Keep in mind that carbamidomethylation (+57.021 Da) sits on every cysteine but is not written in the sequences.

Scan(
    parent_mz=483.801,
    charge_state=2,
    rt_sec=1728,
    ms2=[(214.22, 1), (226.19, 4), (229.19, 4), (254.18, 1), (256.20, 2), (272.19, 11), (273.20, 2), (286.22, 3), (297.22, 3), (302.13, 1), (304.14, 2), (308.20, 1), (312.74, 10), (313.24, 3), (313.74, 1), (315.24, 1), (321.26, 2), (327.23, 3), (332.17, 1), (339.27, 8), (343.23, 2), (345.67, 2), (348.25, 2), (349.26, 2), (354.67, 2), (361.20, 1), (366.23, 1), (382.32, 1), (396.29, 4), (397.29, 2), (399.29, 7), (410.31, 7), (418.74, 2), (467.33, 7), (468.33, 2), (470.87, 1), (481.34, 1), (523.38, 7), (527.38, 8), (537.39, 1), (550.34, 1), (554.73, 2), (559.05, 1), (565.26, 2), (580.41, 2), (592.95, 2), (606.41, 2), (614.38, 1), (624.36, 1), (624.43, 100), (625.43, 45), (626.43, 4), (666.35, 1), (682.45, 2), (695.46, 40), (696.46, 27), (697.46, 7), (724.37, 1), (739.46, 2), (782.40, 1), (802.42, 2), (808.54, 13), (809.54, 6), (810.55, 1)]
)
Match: SALAPKIGPL
ID confidence: 99%
Other possibilities: -
Modifications: none | Molecular formula: C45H79N11O12 | Monoisotopic mass: 965.5910 Da | Backbone bonds with an ion: 7 of 9 | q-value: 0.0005 | From protein: Large ribosomal subunit protein uL11 (RPL12, P30050) | Species: Homo sapiens
Fragment ions:
229.19 y2
272.19 b3
286.22 y3
312.74 y6 2+
399.29 y4
527.38 y5
606.41 y6-H2O
624.43 y6
625.43 y6 isotope
695.46 y7
808.54 y8
809.54 y8 isotope

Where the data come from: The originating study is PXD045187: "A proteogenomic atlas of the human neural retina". The sample derives from Homo sapiens. Experimental condition: material: neural retina; clinical group: healthy (no visual impairment). Enzyme used for proteolysis: chymotrypsin. Data were collected on timsTOF Pro 2. Fragment tolerance: 0.5 m/z.